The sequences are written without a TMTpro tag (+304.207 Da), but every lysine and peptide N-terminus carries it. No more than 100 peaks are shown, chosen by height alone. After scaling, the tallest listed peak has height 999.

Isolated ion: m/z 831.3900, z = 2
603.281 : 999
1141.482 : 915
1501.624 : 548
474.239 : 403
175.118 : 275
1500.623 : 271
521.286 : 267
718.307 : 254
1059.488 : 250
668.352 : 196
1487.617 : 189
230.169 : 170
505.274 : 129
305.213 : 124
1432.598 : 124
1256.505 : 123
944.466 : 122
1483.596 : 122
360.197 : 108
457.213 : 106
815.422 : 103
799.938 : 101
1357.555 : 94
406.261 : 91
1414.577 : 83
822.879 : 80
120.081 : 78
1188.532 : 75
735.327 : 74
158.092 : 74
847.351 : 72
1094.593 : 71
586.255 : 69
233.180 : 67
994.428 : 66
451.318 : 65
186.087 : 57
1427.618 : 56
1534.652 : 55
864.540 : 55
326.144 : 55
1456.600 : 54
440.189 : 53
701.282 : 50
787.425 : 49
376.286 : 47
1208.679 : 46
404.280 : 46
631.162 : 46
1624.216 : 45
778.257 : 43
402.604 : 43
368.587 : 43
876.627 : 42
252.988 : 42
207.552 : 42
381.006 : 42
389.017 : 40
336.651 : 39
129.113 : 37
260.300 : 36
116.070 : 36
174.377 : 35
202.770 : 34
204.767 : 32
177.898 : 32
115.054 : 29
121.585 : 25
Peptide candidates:
1. TDFFEDENGQR [99%]
PTMs: only the fixed ones | Molecular formula: C65[13C]7H105N17[15N]2O26 | Cleavages seen: 9 of 10 | From protein: Fatty acid CoA ligase Acsl3 (Acsl3, Q9CZW4) | Observed mass: 1660.765 Da
Matched peaks: 120.08 (imm(F)); 129.11 (imm(R)); 158.09 (y1-NH3); 175.12 (y1); 186.09 (internal GQ); 305.21 (tag ion); 360.20 (y3); 406.26 (b1); 457.21 (y4-NH3); 474.24 (y4); 521.29 (b2); 586.26 (y5-NH3); 603.28 (y5); 668.35 (b3); 701.28 (y6-NH3); 718.31 (y6); 787.43 (a4); 815.42 (b4); 822.88 (precursor-NH3 2+); 847.35 (y7); 944.47 (b5); 1059.49 (b6); 1141.48 (y9); 1188.53 (b7); 1256.51 (y10)

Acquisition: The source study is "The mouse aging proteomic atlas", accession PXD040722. Sample organism: Mus musculus. Recorded for this sample: strain: C57BL/6J; genotype: wild type; mixed in run: ages 6, 15, 24 and 30 months. Digestion: trypsin. Acquired on Orbitrap Fusion Lumos.